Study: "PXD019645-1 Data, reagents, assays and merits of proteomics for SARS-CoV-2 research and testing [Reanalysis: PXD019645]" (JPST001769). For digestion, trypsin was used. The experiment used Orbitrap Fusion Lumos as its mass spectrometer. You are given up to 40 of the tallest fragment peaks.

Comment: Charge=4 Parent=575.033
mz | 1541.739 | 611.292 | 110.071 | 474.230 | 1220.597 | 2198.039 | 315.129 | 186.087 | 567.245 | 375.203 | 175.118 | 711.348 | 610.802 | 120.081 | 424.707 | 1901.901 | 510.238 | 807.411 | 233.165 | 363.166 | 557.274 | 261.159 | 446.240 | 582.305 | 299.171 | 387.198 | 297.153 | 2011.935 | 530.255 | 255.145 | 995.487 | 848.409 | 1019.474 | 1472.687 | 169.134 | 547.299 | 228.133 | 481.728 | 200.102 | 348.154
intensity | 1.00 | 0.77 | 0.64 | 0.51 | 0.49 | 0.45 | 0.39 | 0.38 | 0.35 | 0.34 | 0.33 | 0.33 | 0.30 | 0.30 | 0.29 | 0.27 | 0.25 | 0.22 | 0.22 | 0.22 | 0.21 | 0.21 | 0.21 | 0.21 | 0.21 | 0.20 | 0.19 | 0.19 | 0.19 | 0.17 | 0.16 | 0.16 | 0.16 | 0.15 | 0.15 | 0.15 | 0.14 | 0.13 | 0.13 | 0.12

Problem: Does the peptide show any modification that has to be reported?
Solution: Yes, modified as follows: carbamidomethylation on C5.

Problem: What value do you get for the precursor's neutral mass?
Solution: 2296.103 Da. Working: subtract the proton mass 1.00728 from the m/z, then multiply by 4.

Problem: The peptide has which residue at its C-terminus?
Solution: The residue is arginine (R).

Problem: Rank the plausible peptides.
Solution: VPAQC(+57.02)TVPSHPQSTPVHSPDR (prob. 99%)

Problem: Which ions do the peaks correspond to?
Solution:
* 175.118 = y1
* 387.198 = y3
* 474.230 = y4
* 611.292 = y5
* 807.411 = y7
* 995.487 = y9
* 1220.597 = y11
* 610.802 = y11^2
* 1541.739 = y14
* 1901.901 = y17
* 2198.039 = y20
* 2011.935 = y18-18
* 530.255 = b10-18^2
* 1472.687 = b14-18
* 169.134 = a2
* 200.102 = internal AQ
* 297.153 = internal PAQ
* 110.071 = H immonium

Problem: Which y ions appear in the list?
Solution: y1, y3, y4, y5, y7, y9, y11, y14, y17 and y20.

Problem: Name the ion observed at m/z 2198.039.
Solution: Peak m/z 2198.039 -> y20: the last 20 residues (PAQCTVPSHPQSTPVHSPDR), charge 1+.